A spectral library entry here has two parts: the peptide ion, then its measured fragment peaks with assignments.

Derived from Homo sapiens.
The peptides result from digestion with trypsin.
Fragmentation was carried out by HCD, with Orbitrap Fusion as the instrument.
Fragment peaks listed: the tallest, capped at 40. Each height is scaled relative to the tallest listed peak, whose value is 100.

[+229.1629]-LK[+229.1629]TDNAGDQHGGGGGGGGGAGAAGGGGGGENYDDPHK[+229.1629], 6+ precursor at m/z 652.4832
172.0714=6 int GGG; 230.1698=14 whole tag; 257.1704=14 y2^2+;
305.6966=29 y3^2+; 376.2749=31 y1; 458.7962=17 b4^2+;
502.2551=5 y6^2+; 513.3339=16 y2; 532.6216=5 b11^3+;
559.2769=9 y7^2+; 570.6356=5 b13^3+; 589.6434=7 b14^3+;
608.6499=15 b15^3+; 609.3036=5; 610.3859=72 y3;
627.6572=23 b16^3+; 637.3583=28 b8^2+; 646.6650=22 b17^3+;
656.3418=5; 665.6727=30 b18^3+; 675.3497=14;
678.6783=5; 680.8193=6 y10^2+; 684.3589=8;
684.6794=100 b19^3+; 699.0275=11; 701.3917=14 b9^2+;
702.3823=5; 708.3591=21 b20^3+; 709.3420=9;
725.4137=7 y4; 727.3654=35 b21^3+; 737.8412=5 y12^2+;
755.9217=5; 769.9193=8 b10^2+; 794.8619=10 y14^2+;
798.4299=5 b11^2+; 840.4401=9 y5; 1003.5034=5 y6;
1026.5188=6 b19^2+
Confidence: near certain

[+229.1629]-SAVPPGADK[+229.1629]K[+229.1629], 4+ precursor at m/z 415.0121
120.0805=4; 175.1187=4; 226.2810=3;
230.1695=24 whole tag; 248.1796=7; 280.2193=13;
294.2164=22; 301.2062=8; 301.6747=4;
317.2015=5 b1; 336.7611=33; 350.2650=10;
350.7589=27; 355.2168=6; 358.2264=19;
360.2439=6 a2; 367.2695=5 y2^2+; 376.2755=13 y1;
387.2401=4; 388.2375=28 b2; 393.2851=9;
397.7613=6; 400.7787=8; 401.2822=100;
411.7586=22; 430.3026=3; 459.3134=8 a3;
460.2989=5 y4^2+; 487.3057=29 b3; 488.8117=12 y5^2+;
504.3323=7; 537.3381=26 y6^2+; 543.3906=3;
568.3633=5; 644.4351=6; 646.4484=4;
647.4440=4; 671.4295=4; 672.4257=8;
916.5452=5
Confidence: near certain